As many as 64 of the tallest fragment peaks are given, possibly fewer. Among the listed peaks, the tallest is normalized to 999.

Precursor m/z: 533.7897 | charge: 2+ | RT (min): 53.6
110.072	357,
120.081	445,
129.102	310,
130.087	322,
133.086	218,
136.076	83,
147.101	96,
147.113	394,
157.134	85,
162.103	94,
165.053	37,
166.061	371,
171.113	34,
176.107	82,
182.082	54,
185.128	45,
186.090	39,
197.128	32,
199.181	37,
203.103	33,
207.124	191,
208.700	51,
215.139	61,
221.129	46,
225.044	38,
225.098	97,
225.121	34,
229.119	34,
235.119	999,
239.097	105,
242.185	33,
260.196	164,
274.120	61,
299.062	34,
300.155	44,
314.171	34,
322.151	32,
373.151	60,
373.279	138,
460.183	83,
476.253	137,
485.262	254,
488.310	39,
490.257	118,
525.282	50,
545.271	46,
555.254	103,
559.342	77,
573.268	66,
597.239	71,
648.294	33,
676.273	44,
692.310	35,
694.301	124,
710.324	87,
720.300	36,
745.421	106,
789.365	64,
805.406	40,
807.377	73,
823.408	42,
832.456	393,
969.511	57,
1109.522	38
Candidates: {"PHSWADLLK": "near certain"}
Calculated monoisotopic mass: 1065.5607 Da; Error: +3.9 ppm; Share of listed intensity explained: 61%; Backbone bonds with an ion: 8 of 8; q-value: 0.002; Measured neutral mass: 1065.565 Da; Peptide ends: one end was not made by the enzyme; Order not shown by the fragments: none
Peaks accounted for: 235.119 b2 | 147.113 y1 | 832.456 y7 | 110.072 H immonium | 130.087 y1-NH3 | 129.102 y1-H2O | 485.262 y8^2 | 207.124 a2 | 260.196 y2 | 373.279 y3 | 476.253 y8-H2O^2 | 694.301 b6 | 745.421 y6 | 225.098 HS internal | 460.183 SWAD internal | 559.342 y5 | 807.377 b7 | 789.365 b7-H2O | 274.120 SW internal | 373.151 WAD internal | 969.511 y8 | 300.155 ADL internal | 488.310 y4 | 229.119 DL internal | 242.185 y2-H2O | 322.151 b3

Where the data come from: Enzymatic digestion was performed using trypsin. Instrument: Q Exactive; fragmentation: HCD.